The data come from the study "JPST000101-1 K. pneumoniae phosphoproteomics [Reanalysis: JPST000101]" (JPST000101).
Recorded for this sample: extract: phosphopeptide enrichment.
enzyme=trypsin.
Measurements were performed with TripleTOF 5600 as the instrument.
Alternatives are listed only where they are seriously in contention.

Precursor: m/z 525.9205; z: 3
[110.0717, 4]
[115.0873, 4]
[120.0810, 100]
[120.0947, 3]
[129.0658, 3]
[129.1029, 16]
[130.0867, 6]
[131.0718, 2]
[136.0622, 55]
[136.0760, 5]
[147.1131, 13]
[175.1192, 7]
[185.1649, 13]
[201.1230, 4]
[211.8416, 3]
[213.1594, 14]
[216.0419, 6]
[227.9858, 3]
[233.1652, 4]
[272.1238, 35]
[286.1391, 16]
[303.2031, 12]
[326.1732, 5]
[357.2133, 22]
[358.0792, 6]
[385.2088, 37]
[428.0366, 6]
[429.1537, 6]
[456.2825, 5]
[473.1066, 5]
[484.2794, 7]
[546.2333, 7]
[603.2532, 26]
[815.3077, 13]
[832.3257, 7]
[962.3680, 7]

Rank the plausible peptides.
VGDIVIFNDGY[Phospho]GVK [99%]

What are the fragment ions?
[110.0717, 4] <?>
[115.0873, 4] <?>
[120.0810, 100] <imm. F>
[120.0947, 3] <?>
[129.0658, 3] <?>
[129.1029, 16] <a2>
[130.0867, 6] <y1-NH3>
[131.0718, 2] <?>
[136.0622, 55] <?>
[136.0760, 5] <imm. Y>
[147.1131, 13] <y1>
[175.1192, 7] <?>
[185.1649, 13] <internal-IV-CO>
[201.1230, 4] <?>
[211.8416, 3] <?>
[213.1594, 14] <internal-IV>
[216.0419, 6] <imm. Y(ph)>
[227.9858, 3] <?>
[233.1652, 4] <?>
[272.1238, 35] <b3>
[286.1391, 16] <internal-GDI>
[303.2031, 12] <y3>
[326.1732, 5] <?>
[357.2133, 22] <a4>
[358.0792, 6] <internal-GY[Phospho]G>
[385.2088, 37] <b4>
[428.0366, 6] <?>
[429.1537, 6] <?>
[456.2825, 5] <a5>
[473.1066, 5] <internal-DGY[Phospho]G>
[484.2794, 7] <b5>
[546.2333, 7] <y4>
[603.2532, 26] <y5>
[815.3077, 13] <?>
[832.3257, 7] <y7>
[962.3680, 7] <y8-NH3>

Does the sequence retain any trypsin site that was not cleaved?
Zero missed sites.

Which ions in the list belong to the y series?
y1, y3, y4, y5 and y7.